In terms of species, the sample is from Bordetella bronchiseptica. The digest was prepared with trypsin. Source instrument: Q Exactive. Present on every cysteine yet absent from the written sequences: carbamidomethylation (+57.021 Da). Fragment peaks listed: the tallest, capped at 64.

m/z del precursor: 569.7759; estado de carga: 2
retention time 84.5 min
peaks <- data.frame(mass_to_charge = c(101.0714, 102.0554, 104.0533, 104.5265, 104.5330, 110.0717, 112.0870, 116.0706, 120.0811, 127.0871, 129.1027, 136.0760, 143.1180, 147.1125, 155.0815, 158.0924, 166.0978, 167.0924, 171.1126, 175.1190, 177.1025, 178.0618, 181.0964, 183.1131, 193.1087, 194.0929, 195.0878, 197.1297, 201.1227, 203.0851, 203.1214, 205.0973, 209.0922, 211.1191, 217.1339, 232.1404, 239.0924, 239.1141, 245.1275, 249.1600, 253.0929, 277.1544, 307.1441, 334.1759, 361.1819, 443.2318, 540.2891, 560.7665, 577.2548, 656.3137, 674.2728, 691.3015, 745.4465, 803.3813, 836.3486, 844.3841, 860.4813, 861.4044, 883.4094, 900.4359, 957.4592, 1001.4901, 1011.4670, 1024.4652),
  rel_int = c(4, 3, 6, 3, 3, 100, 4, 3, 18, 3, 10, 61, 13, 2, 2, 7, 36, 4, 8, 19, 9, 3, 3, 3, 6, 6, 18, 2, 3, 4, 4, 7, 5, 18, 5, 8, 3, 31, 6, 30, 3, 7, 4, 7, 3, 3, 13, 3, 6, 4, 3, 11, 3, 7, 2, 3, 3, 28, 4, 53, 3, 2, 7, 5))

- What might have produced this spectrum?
  HTPFFNGYR (99%)

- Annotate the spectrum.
  y1+: 175.1190
y5+: 656.3137
y6+: 803.3813
y7+: 900.4359
y8+: 1001.4901
b2+: 239.1141
y1-NH3+: 158.0924
y7-NH3+: 883.4094
a2+: 211.1191
precursor-H2O++: 560.7665
int PF-CO: 217.1339
int PF: 245.1275
imm H: 110.0717
imm R-NH3: 112.0870
imm F: 120.0811
imm Y: 136.0760

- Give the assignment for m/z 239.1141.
  m/z 239.1141 is identified as b2+, representing the first 2 residues (HT), charge 1+.

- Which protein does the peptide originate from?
  Elongation factor Tu (tuf1, Q79G84), residues 322 to 330.

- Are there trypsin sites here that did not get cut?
  Missed sites: 0.